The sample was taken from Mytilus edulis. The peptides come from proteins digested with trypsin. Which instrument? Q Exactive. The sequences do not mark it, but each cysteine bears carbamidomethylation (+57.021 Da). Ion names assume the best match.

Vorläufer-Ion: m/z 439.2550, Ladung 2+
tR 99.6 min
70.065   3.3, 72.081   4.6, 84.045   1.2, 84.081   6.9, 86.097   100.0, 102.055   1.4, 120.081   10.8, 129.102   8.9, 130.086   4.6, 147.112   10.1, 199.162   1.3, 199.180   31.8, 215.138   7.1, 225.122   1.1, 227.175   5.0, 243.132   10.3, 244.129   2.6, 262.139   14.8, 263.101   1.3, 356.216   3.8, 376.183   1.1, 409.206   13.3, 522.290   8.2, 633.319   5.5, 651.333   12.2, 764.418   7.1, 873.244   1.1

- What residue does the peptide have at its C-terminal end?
  Residue: lysine (K).

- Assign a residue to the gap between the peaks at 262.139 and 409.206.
  A residue mass of 147.068, that of phenylalanine (F), matches the observed gap of 147.067.

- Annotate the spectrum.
  y1 = 147.112 | y2 = 262.139 | y3 = 409.206 | y4 = 522.290 | y5 = 651.333 | y6 = 764.418 | b2 = 227.175 | b3 = 356.216 | y1-H2O = 129.102 | y1-NH3 = 130.086 | y2-H2O = 244.129 | y5-H2O = 633.319 | a2 = 199.180 | int. LE-CO = 215.138 | int. LE-H2O = 225.122 | int. LE = 243.132 | int. FD = 263.101 | int. LFD = 376.183 | Imm-E-H2O = 84.045 | Imm-K-NH3 = 84.081 | Imm-L/I = 86.097 | Imm-E = 102.055 | Imm-F = 120.081

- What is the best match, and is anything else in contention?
  LLELFDK (99%)

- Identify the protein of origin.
  PIK3AP1 (MEDL_35201, A0A8S3SNU5), residues 271 to 277.

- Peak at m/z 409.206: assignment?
  The peak at m/z 409.206 comes from y3, that is, the last 3 residues (FDK), charge 1+.

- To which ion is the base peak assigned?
  m/z 86.097 corresponds to Imm-L/I, i.e. the immonium ion of leucine or isoleucine.